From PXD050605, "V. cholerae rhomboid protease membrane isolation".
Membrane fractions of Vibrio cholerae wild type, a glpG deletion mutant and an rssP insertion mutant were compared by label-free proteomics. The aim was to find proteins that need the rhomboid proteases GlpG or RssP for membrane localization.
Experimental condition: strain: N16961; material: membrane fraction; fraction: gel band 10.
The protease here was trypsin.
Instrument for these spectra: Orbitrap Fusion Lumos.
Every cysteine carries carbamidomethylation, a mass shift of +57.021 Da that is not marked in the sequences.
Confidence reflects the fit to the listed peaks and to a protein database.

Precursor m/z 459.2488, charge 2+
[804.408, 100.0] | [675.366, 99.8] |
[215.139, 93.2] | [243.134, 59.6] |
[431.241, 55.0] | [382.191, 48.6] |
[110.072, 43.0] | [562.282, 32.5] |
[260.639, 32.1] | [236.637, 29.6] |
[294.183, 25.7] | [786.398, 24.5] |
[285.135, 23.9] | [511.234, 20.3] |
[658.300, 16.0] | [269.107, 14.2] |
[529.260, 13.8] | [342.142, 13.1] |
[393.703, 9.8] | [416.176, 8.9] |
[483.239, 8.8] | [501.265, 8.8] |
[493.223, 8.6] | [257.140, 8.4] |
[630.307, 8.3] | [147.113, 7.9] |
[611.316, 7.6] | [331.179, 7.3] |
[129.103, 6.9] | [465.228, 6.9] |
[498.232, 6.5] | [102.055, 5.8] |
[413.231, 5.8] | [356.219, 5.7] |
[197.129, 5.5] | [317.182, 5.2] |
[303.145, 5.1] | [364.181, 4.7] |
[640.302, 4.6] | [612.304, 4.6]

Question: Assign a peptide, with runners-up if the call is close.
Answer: IELMHFK [0.99]

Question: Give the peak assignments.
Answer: y1 = 147.113, y2 = 294.183, y3 = 431.241, y4 = 562.282, y5 = 675.366, y6 = 804.408, b2 = 243.134, b3 = 356.219, y1-H2O = 129.103, y3-H2O = 413.231, y6-H2O = 786.398, y6-H2O^2+ = 393.703, a2 = 215.139, int HF-CO = 257.140, int MH = 269.107, int HF = 285.135, int LMH = 382.191, int MHF = 416.176, int ELMH = 511.234, int LMHF = 529.260, immonium E = 102.055, immonium H = 110.072

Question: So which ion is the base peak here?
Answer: What appears at m/z 804.408 is y6, namely the last 6 residues (ELMHFK), charge 1+.

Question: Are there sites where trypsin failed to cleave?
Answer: No missed sites.